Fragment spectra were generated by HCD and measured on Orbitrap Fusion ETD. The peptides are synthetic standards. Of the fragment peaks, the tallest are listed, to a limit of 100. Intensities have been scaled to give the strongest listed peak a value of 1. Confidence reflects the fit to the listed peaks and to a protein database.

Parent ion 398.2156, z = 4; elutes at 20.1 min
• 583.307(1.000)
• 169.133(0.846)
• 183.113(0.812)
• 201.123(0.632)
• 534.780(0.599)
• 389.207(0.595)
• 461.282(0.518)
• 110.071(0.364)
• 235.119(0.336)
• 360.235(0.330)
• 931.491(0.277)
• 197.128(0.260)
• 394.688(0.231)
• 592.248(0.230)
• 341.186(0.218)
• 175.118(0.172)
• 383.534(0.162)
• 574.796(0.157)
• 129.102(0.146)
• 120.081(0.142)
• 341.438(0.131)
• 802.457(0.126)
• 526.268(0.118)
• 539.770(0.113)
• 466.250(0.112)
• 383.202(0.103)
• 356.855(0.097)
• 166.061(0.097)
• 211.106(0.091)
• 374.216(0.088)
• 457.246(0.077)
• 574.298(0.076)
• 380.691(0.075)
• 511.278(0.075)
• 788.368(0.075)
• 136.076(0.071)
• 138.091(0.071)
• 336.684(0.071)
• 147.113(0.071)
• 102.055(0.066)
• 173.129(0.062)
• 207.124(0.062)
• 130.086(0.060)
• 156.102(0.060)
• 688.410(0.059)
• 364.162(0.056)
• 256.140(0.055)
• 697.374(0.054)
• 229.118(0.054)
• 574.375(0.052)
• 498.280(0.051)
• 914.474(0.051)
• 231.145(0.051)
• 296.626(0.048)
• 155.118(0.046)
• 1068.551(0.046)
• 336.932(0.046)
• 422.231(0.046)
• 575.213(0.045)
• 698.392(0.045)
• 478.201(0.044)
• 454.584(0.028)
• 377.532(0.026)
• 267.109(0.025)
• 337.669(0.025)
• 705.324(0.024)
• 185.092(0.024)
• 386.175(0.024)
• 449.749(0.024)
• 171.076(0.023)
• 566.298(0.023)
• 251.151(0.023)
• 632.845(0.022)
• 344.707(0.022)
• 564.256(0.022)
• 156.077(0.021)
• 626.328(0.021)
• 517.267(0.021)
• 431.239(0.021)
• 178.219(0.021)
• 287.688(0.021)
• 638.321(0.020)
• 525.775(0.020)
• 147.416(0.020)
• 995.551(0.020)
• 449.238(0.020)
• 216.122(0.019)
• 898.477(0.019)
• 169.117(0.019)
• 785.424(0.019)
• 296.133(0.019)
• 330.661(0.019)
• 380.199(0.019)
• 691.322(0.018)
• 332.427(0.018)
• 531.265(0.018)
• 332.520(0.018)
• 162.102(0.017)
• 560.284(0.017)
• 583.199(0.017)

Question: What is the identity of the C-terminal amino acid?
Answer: Arginine, symbol R.

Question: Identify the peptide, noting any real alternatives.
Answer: EVPVPHENNLTGKR (confident)

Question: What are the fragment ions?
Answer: {"y1": 175.118, "y3": 360.235, "y4": 461.282, "y4²⁺": 231.145, "y5²⁺": 287.688, "y6": 688.410, "y6²⁺": 344.707, "y7": 802.457, "y8": 931.491, "y8²⁺": 466.250, "y9": 1068.551, "y9²⁺": 534.780, "y9³⁺": 356.855, "y10²⁺": 583.307, "y10³⁺": 389.207, "y11²⁺": 632.845, "y11³⁺": 422.231, "y12³⁺": 454.584, "y12⁴⁺": 341.186, "b2": 229.118, "y7-NH3": 785.424, "y8-NH3": 914.474, "y8-H2O²⁺": 457.246, "y9-H2O²⁺": 525.775, "y9-NH3²⁺": 526.268, "y10-H2O²⁺": 574.298, "y10-NH3²⁺": 574.796, "b2-H2O": 211.106, "a1": 102.055, "a2": 201.123, "int. VP-CO": 169.133, "int. VP": 197.128, "int. PH-CO": 207.124, "int. PH": 235.119, "int. HE": 267.109, "int. PHE": 364.162, "int. PVPH": 431.239, "int. PHEN": 478.201, "int. PVPHE": 560.284, "int. PHENN": 592.248, "int. PHENNL": 705.324, "immonium H": 110.071, "y12⁴⁺ iso1": 341.438}